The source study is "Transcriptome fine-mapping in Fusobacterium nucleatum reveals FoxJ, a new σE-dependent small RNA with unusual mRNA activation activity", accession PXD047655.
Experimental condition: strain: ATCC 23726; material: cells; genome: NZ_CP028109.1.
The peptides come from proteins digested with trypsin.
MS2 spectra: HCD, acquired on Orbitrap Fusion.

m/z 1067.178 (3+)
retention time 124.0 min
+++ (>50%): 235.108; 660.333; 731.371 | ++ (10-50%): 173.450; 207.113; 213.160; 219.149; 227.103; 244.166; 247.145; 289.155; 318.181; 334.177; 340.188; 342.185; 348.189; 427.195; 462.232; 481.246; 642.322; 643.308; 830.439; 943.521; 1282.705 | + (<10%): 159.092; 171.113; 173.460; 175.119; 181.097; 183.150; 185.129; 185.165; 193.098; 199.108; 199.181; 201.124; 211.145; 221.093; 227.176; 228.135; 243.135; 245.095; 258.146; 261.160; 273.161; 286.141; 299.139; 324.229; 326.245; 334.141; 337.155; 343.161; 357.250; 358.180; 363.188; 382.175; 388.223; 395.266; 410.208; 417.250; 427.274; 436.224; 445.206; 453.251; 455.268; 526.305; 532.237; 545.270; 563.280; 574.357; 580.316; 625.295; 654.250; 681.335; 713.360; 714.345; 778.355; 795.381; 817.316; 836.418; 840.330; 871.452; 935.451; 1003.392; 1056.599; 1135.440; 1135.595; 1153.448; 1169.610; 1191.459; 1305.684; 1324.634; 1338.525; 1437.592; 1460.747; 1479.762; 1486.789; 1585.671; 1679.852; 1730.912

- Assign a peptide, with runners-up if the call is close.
  * YAVFVWNEDTGHYMGFPELLVAPTNNSK - confident

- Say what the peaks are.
  y6 660.333
y7 731.371
b2 235.108
b3 334.177
a2 207.113
y8 830.439
internal PEL 340.188
y12 1282.705
internal PE 227.103
y6-17 643.308
internal VF 247.145
b4 481.246
y9 943.521
internal VF-28 219.149
internal LV 213.160
y4 462.232
internal AVF 318.181
y6-18 642.322
y3 348.189
internal PTNN 427.195
a4 453.251
y7-17 714.345
internal LV-28 185.165
internal PT 199.108
imm W 159.092
y5 563.280
y4-17 445.206
internal EL 243.135
internal LLV 326.245
y7-18 713.360
y10 1056.599
internal AV 171.113
internal LL 227.176
y14 1486.789
internal AVFV 417.250
internal LL-28 199.181
y5-18 545.270
internal PT-18 181.097
b5 580.316